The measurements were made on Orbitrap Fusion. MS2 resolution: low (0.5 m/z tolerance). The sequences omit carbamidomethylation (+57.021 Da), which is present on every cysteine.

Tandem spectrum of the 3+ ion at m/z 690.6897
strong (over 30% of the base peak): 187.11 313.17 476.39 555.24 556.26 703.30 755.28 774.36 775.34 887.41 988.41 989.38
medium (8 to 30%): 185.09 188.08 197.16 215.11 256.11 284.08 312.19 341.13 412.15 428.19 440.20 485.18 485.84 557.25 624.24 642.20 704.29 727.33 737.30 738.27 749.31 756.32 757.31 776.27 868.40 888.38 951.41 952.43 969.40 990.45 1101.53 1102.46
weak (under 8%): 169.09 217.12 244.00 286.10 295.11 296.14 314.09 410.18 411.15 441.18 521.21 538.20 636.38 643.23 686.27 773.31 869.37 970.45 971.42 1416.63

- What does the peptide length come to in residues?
  Its length is 18 residues.

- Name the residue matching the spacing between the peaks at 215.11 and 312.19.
  The gap amounts to 97.08; the matching residue is proline (P) at residue mass 97.05.

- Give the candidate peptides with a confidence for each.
  DVPWGVDSLITLAFQDQR[Label:13C(6)15N(4)]
Certainty: near certain

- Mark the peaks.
  185.09: y1+, 187.11: a2+, 197.16: b2-H2O+, 215.11: b2+, 284.08: a3+, 296.14: y2-NH3+, 312.19: b3+, 313.17: y2+, 410.18: y3-H2O+, 428.19: y3+, 476.39: b9-H2O++, 485.18: b9++, 538.20: y4-H2O+, 555.24: b5+, 556.26: y4+, 557.25: y4+ isotope, 636.38: b6-H2O+, 686.27: y5-NH3+, 703.30: y5+, 704.29: y5+ isotope, 774.36: y6+, 775.34: y6+ isotope, 887.41: y7+, 888.38: y7+ isotope, 951.41: b9-H2O+, 969.40: b9+, 988.41: y8+, 989.38: y8+ isotope, 1101.53: y9+, 1102.46: y9+ isotope, 1416.63: y12+